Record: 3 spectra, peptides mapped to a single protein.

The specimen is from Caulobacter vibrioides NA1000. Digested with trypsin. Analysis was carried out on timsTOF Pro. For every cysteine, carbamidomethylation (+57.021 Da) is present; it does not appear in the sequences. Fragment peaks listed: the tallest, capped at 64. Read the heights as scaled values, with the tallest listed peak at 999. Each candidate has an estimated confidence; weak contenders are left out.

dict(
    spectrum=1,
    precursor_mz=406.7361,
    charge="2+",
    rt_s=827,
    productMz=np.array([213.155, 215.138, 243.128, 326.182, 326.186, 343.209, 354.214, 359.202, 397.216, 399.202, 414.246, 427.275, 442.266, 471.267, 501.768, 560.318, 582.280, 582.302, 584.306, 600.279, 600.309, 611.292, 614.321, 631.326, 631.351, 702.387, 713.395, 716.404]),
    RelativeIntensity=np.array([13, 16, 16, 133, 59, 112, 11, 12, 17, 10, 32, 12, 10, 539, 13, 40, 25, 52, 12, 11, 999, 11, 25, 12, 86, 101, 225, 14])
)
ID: VLEGAPAR (99%)
Fragment annotation: 600.309: y6, 471.267: y5, 713.395: y7, 326.182: y3-17, 343.209: y3, 582.302: y6-18, 414.246: y4, 397.216: y4-17

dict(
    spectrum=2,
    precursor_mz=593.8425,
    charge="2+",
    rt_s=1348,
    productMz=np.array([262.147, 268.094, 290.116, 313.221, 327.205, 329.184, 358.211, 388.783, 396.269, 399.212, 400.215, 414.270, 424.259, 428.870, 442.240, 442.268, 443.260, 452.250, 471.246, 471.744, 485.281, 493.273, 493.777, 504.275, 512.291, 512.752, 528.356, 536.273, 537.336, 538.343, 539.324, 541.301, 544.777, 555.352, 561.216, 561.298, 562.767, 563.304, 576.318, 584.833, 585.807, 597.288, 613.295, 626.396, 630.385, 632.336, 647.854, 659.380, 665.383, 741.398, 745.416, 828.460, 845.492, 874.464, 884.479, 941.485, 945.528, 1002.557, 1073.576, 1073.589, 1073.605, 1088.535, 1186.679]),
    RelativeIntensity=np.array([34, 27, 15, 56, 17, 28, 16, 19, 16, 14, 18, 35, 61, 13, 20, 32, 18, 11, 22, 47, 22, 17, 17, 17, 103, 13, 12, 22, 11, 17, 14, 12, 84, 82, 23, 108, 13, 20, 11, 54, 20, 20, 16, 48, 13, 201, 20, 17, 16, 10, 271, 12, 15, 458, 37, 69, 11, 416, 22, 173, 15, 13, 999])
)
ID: IAKELAGELSR (99%)
Fragment annotation: 1186.679: p, 874.464: y8, 1002.557: y9, 745.416: y7, 632.336: y6, 1073.589: y10, 561.298: y5, 555.352: b5, 424.259: b4-18, 313.221: b3, 584.833: p-18^2, 626.396: b6, 414.270: a4, 262.147: y2, 442.268: b4, 504.275: y4, 493.273: y9-17^2, 493.777: y9-17^2+i, 358.211: y3-17, 537.336: b5-18

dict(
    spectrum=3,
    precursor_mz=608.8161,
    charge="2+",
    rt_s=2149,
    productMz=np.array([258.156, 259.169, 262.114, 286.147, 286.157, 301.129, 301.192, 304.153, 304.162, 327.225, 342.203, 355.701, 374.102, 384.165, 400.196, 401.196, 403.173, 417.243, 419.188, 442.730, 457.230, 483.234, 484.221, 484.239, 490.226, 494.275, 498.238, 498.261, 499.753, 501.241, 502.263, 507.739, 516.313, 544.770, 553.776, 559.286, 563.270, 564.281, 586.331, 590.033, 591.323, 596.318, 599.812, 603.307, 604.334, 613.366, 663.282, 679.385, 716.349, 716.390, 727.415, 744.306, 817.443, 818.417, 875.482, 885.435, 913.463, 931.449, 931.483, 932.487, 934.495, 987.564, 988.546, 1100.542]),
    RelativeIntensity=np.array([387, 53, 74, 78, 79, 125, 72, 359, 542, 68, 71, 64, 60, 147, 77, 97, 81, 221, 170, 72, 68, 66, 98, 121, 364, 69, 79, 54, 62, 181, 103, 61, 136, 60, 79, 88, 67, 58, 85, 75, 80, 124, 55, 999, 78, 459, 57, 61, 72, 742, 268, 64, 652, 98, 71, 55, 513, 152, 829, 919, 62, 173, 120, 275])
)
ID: VWNTLLADER (99%)
Fragment annotation: 603.307: y5, 932.487: y8+i, 931.483: y8, 716.390: y6, 817.443: y7, 304.162: y2, 913.463: b8, 258.156: a2, 490.226: y4, 1100.542: y9-17, 727.415: b6, 501.241: b4, 419.188: y3, 301.129: WN internal, 596.318: b5-18, 484.221: b4-17, 559.286: y9^2, 286.157: b2, 286.147: y2-18, 400.196: b3, 483.234: b4-18, 599.812: p-18^2
Looks chimeric with: EVLFNPVAQAK/2 at m/z 608.34, with 342.203: b3, 417.243: y4, 516.313: y5, 613.366: y6, 987.564: y9

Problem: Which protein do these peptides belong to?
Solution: aminomethyltransferase (gcvT, A0A0H3CD57).

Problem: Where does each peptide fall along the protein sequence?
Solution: VWNTLLADER (214-223), IAKELAGELSR (279-289), VLEGAPAR (296-303).

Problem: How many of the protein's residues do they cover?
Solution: Together they cover 29 out of 375 residues (8%).